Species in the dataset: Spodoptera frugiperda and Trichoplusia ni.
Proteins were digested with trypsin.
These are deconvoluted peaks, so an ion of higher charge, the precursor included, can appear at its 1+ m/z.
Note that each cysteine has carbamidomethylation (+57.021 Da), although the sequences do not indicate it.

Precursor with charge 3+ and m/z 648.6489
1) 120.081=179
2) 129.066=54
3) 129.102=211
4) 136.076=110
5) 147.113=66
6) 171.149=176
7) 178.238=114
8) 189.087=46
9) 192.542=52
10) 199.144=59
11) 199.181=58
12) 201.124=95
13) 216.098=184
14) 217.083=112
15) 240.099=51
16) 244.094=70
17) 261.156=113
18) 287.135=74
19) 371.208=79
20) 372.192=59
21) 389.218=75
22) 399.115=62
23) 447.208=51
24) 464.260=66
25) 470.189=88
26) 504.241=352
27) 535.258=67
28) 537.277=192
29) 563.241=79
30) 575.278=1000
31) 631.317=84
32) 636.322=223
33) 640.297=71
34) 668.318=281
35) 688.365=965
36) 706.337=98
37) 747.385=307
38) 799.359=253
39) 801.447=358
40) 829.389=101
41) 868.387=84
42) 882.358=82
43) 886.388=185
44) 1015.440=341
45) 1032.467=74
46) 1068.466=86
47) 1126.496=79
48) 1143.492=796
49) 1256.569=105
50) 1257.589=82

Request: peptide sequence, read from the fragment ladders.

For precursor m/z 648.6489 and charge 3+: neutral mass 1942.925 Da.

The y ions, taken from the C-terminus, build up from water plus a proton (19.018):
y1 147.113: +128.095 = K
y2 261.156: +114.043 = N
y3 389.218: +128.062 = Q
y4 504.241: +115.023 = D
y5 575.278: +71.037 = A
y6 688.365: +113.087 = L/I
y7 801.447: +113.082 = L/I
Gap from the last y ion to MH+: 1142.49 = residues not identified by this step

The b series goes from the N-terminus, and its starting value is a proton (1.007):
b2 216.098: +215.091 = a gap (could be N + T, or Q + S, in either order)
b3 287.135: +71.037 = A
b5 537.277: +250.142 = a gap (could be H + L/I, in either order)
b6 668.318: +131.041 = M
b7 799.359: +131.041 = M
b8 886.388: +87.029 = S
b9 1015.440: +129.052 = E
b10 1143.492: +128.052 = Q
b11 1256.569: +113.077 = L/I

These singly charged ions give only part of the sequence: (215.091 Da)A(250.142 Da)MMSEQLLADQNK. Read L as L or I.

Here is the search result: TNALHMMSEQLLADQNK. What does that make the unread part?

TN weighs 215.091, for the gap of 215.091.
LH weighs 250.143, for the gap of 250.142.
Whole peptide: calculated 1942.924 Da, measured 1942.925.

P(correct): 99%
Interpreted peaks: [(575.28, "y5"), (688.37, "y6"), (1143.49, "b10"), (801.45, "y7"), (504.24, "y4"), (1015.44, "b9"), (668.32, "b6"), (799.36, "b7"), (129.10, "y1-H2O"), (537.28, "b5"), (886.39, "b8"), (216.10, "b2"), (261.16, "y2"), (217.08, "internal-SE"), (1256.57, "b11"), (868.39, "b8-H2O"), (563.24, "b10-H2O^2"), (389.22, "y3"), (287.14, "b3"), (244.09, "internal-DQ"), (147.11, "y1"), (372.19, "y3-NH3"), (189.09, "internal-SE-CO")]